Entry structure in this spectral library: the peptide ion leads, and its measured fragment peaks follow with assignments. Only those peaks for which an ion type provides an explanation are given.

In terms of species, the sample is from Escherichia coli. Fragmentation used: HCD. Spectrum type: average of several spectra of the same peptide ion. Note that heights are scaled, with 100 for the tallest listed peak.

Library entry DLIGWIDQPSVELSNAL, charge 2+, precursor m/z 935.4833
[201.1232, 100] a2
[585.3029, 100] b5
[399.2247, 64] b4
[413.2031, 58] int(PSVE)
[472.2171, 58] int(GWID)
[557.3087, 52] a5
[342.2054, 40] b3
[526.2888, 39] int(PSVEL)
[159.0917, 38] immonium W
[273.1195, 35] int(SNA)
[203.1393, 34] y2
[941.4734, 31] b8
[698.3844, 30] b6
[929.4936, 26] y9
[912.4617, 22] y9-NH3
[266.1496, 19] int(PSV-H2O)
[386.2033, 17] y4-H2O
[567.2945, 15] b5-H2O
[315.1656, 14] int(LSN)
[387.1889, 12] y4-NH3
[500.2700, 12] y5-NH3
[813.4139, 12] b7
[317.1808, 12] y3
[1154.5613, 11] y11-H2O
[670.3931, 11] a6
[132.1019, 11] y1
[415.1970, 11] int(WID)
[1107.5369, 9] b10-H2O
[284.1606, 9] int(PSV)
[1353.6671, 9] b12
[371.2255, 6] a4
[404.2136, 5] y4
[924.4540, 5] b8-NH3
[102.0550, 5] immonium E
P(correct): 99%

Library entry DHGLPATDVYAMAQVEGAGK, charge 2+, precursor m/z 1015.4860
[310.1141, 100] b3
[423.1981, 56] b4
[253.0928, 47] b2
[1607.7722, 44] y16
[395.2032, 31] a4
[332.1924, 12] y4
[461.2349, 9] y5
[292.1036, 9] b3-H2O
[759.3994, 8] y8
[1124.5394, 8] y11
[204.1342, 8] y2
[961.4770, 7] y10
[405.1876, 7] b4-H2O
[890.4392, 6] y9
[560.3037, 6] y6
[225.0979, 5] a2
[385.1710, 5] int(PATD)
[688.3618, 5] y7
[1223.6083, 5] y12
[1777.8765, 4] y18
[906.4303, 4] b9
[1439.6808, 4] y14
[807.3629, 3] b8
[1140.5306, 3] b11
[1338.6351, 3] y13
[591.2878, 3] b6
[275.1711, 3] y3
[484.2397, 3] int(PATDV)
[1069.4941, 3] b10
[1590.7628, 2] y16-H2O isotope
[308.1713, 2] int(HGL)
[647.3032, 2] int(PATDVY)
[1589.7603, 2] y16-H2O
[1271.5706, 2] b12
[147.1126, 2] y1
[1510.7188, 2] y15
[443.2242, 2] y5-H2O
[1470.6676, 2] b14
[1342.6075, 2] b13
[195.0876, 2] int(HG)
[186.1236, 2] y2-H2O
[520.2507, 2] b5
[692.3355, 2] b7
[235.0824, 2] b2-H2O
[270.1444, 2] int(PAT)
[671.3363, 1] y7-NH3
[1720.8553, 1] y17
[169.0969, 1] int(PA)
[1698.7778, 1] b16
P(correct): 99%

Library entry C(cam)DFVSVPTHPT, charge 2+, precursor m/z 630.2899
[423.1333, 100] b3
[276.0649, 93] b2
[552.2780, 86] y5
[738.3777, 57] y7
[837.4475, 28] y8
[217.1182, 20] y2
[395.1376, 18] a3
[984.5115, 18] y9
[354.1765, 15] y3
[651.3495, 14] y6
[591.2238, 10] b5-H2O
[219.1491, 9] int(FV-CO)
[494.2047, 8] a4
[248.0698, 8] a2
[534.2677, 6] y5-H2O
[522.1976, 6] b4
[405.1218, 5] b3-H2O
[263.1004, 5] int(DF)
[435.2377, 5] int(VPTH)
[609.2308, 4] b5
[235.1175, 4] int(HP)
[258.0537, 4] b2-H2O
[1099.5382, 4] y10
[247.1440, 4] int(FV)
[690.2910, 3] b6-H2O
[720.3637, 3] y7-H2O
P(correct): 99%